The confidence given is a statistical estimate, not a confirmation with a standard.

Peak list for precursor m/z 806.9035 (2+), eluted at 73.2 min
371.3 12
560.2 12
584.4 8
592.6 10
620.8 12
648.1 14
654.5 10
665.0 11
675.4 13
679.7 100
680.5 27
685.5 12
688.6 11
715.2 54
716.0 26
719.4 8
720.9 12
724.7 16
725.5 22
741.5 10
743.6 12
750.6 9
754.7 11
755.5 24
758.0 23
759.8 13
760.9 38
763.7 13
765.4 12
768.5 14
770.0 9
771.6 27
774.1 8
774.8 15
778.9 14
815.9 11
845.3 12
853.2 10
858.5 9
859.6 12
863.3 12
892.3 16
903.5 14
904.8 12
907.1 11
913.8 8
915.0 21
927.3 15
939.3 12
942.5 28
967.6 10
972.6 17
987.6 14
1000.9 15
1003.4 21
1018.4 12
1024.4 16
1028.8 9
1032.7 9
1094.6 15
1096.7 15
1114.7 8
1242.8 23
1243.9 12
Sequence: IAAPDLEDAM[+15.9949]AGAPVR
Confidence: 90%
Molecular formula: C68H113N19O24S | Precursor error: -0.1 ppm | Bond coverage: 5 of 15 | Neutral mass: 1611.792 Da
Fragment assignments: 371.3: y3+ | 679.7: y13++ | 715.2: y14++ | 750.6: y15++ | 903.5: y9+

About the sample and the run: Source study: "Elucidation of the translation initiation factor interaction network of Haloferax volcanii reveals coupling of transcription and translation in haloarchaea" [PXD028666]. Taxon: Haloferax volcanii. Experimental condition: material: cytoplasmic extract, nickel affinity eluate; extract: His6-tag co-affinity isolation, tryptic digest. The protein sample was treated with trypsin for digestion. The spectra come from LTQ Orbitrap Velos, and fragmentation was by CID. Expect fragment mass errors of up to 0.5 m/z.